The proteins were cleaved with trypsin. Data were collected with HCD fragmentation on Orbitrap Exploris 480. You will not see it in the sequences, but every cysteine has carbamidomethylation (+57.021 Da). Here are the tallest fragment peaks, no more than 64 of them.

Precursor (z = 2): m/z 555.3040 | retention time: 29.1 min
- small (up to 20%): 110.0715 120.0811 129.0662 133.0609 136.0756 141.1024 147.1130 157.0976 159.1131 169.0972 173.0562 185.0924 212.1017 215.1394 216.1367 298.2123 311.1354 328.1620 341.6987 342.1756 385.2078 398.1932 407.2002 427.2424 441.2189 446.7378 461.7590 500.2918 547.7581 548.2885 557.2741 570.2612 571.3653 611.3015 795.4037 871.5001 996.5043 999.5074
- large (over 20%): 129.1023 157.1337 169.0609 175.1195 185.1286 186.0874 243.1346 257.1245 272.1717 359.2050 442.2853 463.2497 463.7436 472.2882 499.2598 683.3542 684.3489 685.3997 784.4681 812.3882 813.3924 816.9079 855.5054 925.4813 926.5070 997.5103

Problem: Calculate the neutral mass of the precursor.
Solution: It comes to 1108.593 Da, via (m/z − 1.00728) × 2.

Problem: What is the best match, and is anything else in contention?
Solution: LALELEHER
Est. probability: 99%

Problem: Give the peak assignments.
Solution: [(175.1195, "y1 +R"), (441.2189, "y3 +HE"), (570.2612, "y4 +E"), (683.3542, "y5 +L"), (342.1756, "y5++"), (812.3882, "y6 +E"), (925.4813, "y7 +L"), (463.2497, "y7++"), (996.5043, "y8 +A"), (185.1286, "b2 +LA"), (298.2123, "b3 +L"), (398.1932, "y6-NH3++"), (157.1337, "a2"), (110.0715, "immonium H")]

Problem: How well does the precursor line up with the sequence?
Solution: Theory gives m/z 555.3011; the error is then +5.2 ppm.

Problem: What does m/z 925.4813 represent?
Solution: m/z 925.4813 represents y7, namely the last 7 residues (LELEHER), charge 1+.

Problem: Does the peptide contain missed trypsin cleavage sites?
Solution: Zero.

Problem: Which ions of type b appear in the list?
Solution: b2 and b3.